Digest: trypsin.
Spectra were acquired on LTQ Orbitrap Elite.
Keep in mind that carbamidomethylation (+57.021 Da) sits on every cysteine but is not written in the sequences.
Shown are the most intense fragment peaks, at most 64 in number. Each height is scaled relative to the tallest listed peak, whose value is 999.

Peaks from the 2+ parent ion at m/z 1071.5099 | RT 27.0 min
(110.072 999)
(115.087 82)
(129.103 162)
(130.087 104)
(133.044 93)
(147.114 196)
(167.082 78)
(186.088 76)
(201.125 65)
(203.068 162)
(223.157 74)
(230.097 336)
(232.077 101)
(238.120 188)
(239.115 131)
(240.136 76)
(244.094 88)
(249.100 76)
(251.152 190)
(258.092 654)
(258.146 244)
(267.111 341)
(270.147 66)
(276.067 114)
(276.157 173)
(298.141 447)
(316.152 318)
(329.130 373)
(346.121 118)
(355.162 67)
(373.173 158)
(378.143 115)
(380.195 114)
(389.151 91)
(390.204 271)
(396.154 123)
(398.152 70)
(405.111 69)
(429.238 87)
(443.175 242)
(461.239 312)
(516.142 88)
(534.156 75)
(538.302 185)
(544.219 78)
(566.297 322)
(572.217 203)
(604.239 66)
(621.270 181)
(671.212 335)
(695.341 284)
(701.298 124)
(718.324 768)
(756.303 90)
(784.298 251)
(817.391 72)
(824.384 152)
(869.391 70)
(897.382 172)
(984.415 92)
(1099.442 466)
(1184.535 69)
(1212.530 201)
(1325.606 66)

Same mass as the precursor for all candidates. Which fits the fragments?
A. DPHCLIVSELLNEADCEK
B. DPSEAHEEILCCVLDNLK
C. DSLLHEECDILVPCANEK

Result: C, DSLLHEECDILVPCANEK.

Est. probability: 0.99
Explained peaks: 110.07 = immonium H; 718.32 = y6+; 258.09 = internal PC; 1099.44 = b9+; 298.14 = b3-H2O+; 329.13 = internal PCA; 267.11 = internal HE; 230.10 = internal PC-CO; 566.30 = b5+; 316.15 = b3+; 461.24 = y4+; 695.34 = b6+; 390.20 = y3+; 258.15 = y2-H2O+; 443.18 = internal PCAN; 572.22 = internal PCANE; 1212.53 = b10+; 147.11 = y1+; 251.15 = internal LH; 538.30 = a5+; 621.27 = y5+; 276.16 = y2+; 203.07 = b2+; 129.10 = y1-H2O+; 373.17 = y3-NH3+; 824.38 = b7+; 239.12 = internal HE-CO; 701.30 = y6-NH3+; 396.15 = internal HEE; 346.12 = internal CAN; 378.14 = internal HEE-H2O; 276.07 = internal CD; 380.20 = internal LHE; 130.09 = y1-NH3+; 232.08 = internal CA; 133.04 = immonium C(cam); 984.42 = b8+; 389.15 = internal CDI; 244.09 = internal NE; 429.24 = b4+; 186.09 = internal AN; 249.10 = internal HE-H2O; 534.16 = internal EECD; 223.16 = internal LH-CO; 817.39 = y7+; 1184.54 = a10+; 405.11 = internal ECD; 1325.61 = b11+; 604.24 = y5-NH3+; 201.13 = internal SL